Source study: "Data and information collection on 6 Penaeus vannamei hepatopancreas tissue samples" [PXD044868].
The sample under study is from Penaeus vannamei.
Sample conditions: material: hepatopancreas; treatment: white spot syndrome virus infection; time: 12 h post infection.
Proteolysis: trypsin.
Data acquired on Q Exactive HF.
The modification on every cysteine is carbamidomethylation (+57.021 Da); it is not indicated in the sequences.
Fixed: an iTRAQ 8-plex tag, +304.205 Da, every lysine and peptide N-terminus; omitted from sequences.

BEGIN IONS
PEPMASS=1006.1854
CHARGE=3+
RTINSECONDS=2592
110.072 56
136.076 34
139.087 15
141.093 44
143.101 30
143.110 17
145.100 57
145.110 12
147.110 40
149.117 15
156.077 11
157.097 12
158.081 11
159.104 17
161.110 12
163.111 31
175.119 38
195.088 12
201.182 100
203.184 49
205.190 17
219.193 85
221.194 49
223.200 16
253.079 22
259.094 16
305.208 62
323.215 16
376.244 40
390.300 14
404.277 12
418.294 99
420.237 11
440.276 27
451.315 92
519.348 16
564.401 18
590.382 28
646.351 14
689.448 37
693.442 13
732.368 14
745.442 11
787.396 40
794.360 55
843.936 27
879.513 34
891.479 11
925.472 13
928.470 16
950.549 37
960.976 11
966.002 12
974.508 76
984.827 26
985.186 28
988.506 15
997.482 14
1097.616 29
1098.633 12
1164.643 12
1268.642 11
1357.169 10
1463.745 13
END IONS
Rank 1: ITAVTTSGEEM[Oxidation]IGDGHFAGEEIK - very high, 99%
Chemical formula: C116[13C]14H210N32[15N]2O45S | Mass error: +0.8 ppm | Explained intensity: 29% | Backbone bonds with an ion: 13 of 22 | Observed mass: 3015.534 Da
Ions assigned:
mz,ion
451.315,y1
564.401,y2
693.442,y3
879.513,y5
950.549,y6
1097.616,y7
646.351,y9++
1463.745,y11
732.368,y11++
418.294,b1
519.348,b2
590.382,b3
689.448,b4
1164.643,b9
390.300,a1
110.072,immonium H